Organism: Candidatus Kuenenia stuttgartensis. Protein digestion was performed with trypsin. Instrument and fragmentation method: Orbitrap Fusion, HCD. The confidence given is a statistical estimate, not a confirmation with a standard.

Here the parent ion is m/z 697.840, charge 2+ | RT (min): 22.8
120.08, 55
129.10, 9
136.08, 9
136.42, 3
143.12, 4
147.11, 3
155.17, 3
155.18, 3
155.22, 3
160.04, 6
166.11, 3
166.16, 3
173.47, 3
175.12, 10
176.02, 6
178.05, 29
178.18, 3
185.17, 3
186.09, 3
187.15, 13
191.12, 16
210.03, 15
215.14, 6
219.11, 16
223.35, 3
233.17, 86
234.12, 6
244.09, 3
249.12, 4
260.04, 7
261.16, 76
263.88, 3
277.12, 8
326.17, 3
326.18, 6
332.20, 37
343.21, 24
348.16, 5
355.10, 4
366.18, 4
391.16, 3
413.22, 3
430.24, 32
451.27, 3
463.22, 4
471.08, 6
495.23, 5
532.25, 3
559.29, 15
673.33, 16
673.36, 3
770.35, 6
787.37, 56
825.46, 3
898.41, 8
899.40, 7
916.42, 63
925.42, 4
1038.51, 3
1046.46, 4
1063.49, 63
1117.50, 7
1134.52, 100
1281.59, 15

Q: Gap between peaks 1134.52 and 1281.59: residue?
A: Delta = 147.07; match: phenylalanine (F) (residue mass 147.07).

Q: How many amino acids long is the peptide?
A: It contains 12 residues.

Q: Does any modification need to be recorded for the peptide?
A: No, there is none to report.

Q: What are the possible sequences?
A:
1. IFAFENNESPAR: high, 99%

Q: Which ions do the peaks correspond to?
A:
ion	m/z
F immonium	120.08
y1	175.12
internal FA-CO	191.12
internal FA	219.11
a2	233.17
internal EN	244.09
internal FE-CO	249.12
b2	261.16
internal FE	277.12
y3-NH3	326.18
b3	332.20
y3	343.21
internal AFE	348.16
internal FAF	366.18
internal FEN	391.16
y4-NH3	413.22
y4	430.24
internal FAFE	495.23
y9++	532.25
y5	559.29
y6	673.33
y7-NH3	770.35
y7	787.37
y8-H2O	898.41
y8-NH3	899.40
y8	916.42
y9-NH3	1046.46
y9	1063.49
y10-NH3	1117.50
y10	1134.52
y11	1281.59

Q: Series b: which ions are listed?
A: b2 and b3.